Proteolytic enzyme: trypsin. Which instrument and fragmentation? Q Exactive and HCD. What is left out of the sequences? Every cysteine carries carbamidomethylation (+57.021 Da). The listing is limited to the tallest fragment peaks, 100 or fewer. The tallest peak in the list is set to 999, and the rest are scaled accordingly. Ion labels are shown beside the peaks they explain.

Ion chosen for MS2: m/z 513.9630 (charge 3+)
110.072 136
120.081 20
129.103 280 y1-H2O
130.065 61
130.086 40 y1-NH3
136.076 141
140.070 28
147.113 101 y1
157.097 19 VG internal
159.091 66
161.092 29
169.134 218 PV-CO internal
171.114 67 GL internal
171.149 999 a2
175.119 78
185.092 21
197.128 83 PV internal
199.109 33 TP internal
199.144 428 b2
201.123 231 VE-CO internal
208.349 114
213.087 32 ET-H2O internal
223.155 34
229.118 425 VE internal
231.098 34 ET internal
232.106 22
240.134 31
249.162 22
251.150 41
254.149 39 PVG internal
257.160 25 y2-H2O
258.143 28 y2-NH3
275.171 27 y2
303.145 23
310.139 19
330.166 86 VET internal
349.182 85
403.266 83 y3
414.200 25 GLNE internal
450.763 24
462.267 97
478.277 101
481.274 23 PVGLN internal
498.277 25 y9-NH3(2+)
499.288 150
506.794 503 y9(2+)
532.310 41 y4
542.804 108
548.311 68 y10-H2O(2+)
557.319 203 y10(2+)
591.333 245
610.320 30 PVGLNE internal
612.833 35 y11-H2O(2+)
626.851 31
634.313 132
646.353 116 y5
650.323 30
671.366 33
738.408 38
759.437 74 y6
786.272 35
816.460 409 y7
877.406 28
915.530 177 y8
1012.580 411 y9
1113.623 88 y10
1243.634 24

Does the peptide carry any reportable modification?
No, none to report.

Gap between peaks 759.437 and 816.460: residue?
With a residue mass of 57.021, glycine (G) matches the gap of 57.023.

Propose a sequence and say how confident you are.
VVVETPVGLNEKQK, 99%

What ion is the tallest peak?
m/z 171.149 represents a2, namely the first 2 residues (VV), charge 1+, minus CO.

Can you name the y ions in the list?
y1, y2, y3, y4, y5, y6, y7, y8, y9 and y10.